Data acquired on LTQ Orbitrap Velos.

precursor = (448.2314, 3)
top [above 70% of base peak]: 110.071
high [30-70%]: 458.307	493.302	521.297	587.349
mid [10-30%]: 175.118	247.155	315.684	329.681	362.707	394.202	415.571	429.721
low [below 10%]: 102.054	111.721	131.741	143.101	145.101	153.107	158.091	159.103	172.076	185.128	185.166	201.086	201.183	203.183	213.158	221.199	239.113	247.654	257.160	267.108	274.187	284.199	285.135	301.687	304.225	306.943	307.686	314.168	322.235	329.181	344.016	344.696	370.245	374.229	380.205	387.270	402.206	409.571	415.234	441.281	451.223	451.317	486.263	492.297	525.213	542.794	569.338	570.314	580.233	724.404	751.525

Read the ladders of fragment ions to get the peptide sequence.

The precursor's neutral mass is 1341.672 Da, given m/z 448.2314 and charge 3+.

y ladder as read from the C-terminus, with water plus a proton (19.018) as the base:
y1 175.118: +156.100 = R
y2 274.187: +99.069 = V
y3 387.270: +113.083 = L/I
y4 458.307: +71.037 = A
y5 587.349: +129.042 = E
y6 724.404: +137.055 = H
Whole peptide (MH+) minus the last y ion: 618.28 = a stretch of undetermined residues

What the steps support is [618.28]HEALVR; they leave the rest open. L stands for leucine or isoleucine, which have the same mass.

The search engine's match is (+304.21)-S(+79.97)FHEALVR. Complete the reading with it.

618.28 Da is (+304.21)-S(+79.97)F, whose residues add up to 618.272.
Total: 1341.675 Da calculated, 1341.672 Da from the precursor.

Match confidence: almost certain, 99%
Assigned peaks:
- 102.054: immonium E
- 110.071: immonium H
- 158.091: y1-17
- 175.118: y1
- 185.128: internal-AL
- 185.166: internal-LV-28
- 201.086: internal-EA
- 213.158: internal-LV
- 239.113: internal-HE-28
- 257.160: y2-17
- 267.108: internal-HE
- 274.187: y2
- 284.199: internal-ALV
- 285.135: internal-FH
- 314.168: internal-EAL
- 329.681: b3-98^2
- 362.707: y6^2
- 370.245: y3-17
- 387.270: y3
- 394.202: b4-98^2
- 415.571: precursor-98^3
- 429.721: b5-98^2
- 441.281: y4-17
- 451.223: internal-HEAL
- 458.307: y4
- 486.263: b6-98^2
- 521.297: b2-98
- 569.338: y5-18
- 587.349: y5
- 724.404: y6